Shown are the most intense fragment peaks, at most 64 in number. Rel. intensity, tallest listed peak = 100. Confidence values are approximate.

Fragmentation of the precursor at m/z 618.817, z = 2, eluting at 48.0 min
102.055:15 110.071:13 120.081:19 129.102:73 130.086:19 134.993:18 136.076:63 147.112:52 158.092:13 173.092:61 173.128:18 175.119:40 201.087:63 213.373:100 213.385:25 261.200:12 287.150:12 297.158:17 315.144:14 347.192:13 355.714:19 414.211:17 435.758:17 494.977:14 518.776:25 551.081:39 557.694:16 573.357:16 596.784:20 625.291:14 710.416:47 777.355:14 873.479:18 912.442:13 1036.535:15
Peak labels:
y1 +K: 147.112
y3 +AE: 347.192
y5 +LL: 573.357
y6 +H: 710.416
y6^2: 355.714
y7 +Y: 873.479
y8 +Y: 1036.535
y8^2: 518.776
b2 +AE: 201.087
b6: 777.355
y1-H2O: 129.102
y1-NH3: 130.086
a2: 173.092
internal YHL: 414.211
E immonium: 102.055
H immonium: 110.071
Y immonium: 136.076
Candidates:
1. AEYYHLLAEK (prob. 99%)
Mods: none | Formula: C58H85N13O17 | Calculated mass: 1235.6186 Da | Intensity explained: 56% | Protein: Histone acetyltransferase p300 (Ep300, B2RWS6) | Species: Mus musculus | Precursor neutral mass: 1235.619 Da | Stretches of unproven order: A1-E2, A8-E9

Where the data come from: Organism of origin: Mus musculus. Proteins were cut into peptides with trypsin. The instrument was Q Exactive HF.